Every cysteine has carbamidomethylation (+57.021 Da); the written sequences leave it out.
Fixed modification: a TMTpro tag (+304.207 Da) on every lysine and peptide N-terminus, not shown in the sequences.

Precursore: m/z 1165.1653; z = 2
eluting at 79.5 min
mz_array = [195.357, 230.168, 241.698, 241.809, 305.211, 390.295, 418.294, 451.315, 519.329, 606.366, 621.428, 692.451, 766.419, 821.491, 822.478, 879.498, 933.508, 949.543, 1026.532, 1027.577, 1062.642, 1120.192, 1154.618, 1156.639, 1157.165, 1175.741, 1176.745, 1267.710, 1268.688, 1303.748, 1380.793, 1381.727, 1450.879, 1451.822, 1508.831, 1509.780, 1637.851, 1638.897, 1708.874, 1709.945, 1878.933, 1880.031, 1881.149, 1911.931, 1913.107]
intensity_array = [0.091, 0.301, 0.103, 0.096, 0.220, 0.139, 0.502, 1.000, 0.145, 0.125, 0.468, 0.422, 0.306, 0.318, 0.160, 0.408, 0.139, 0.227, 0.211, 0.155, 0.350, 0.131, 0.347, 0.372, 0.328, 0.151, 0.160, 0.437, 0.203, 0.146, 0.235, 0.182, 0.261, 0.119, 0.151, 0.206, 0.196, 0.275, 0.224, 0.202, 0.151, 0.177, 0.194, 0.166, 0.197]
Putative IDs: {"ITSCIFQLLQEAGIK": 0.99}
Modifications: only the fixed ones
Formula: C93[13C]14H179N21[15N]4O29S
Intensity explained: 50%
Backbone bonds with an ion: 10 of 14
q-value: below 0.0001
Order not shown by the fragments: T2-C4, F6-Q7, G13-I14
Interpreted peaks:
- 418.294: b1
- 451.315: y1
- 621.428: y3
- 692.451: y4
- 766.419: b4
- 821.491: y5
- 879.498: b5
- 1062.642: y7
- 1154.618: b7
- 1175.741: y8
- 1176.745: y8 iso1
- 1267.710: b8
- 1380.793: b9
- 1450.879: y10
- 1508.831: b10

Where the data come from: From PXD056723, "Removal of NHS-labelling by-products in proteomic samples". Species listed for the study: Homo sapiens and Bos taurus. Recorded for this sample: strain: Expi293; material: cell line tryptic peptides; treatment: Tris quench. The protein sample was treated with trypsin for digestion. Acquired on Orbitrap Ascend with HCD.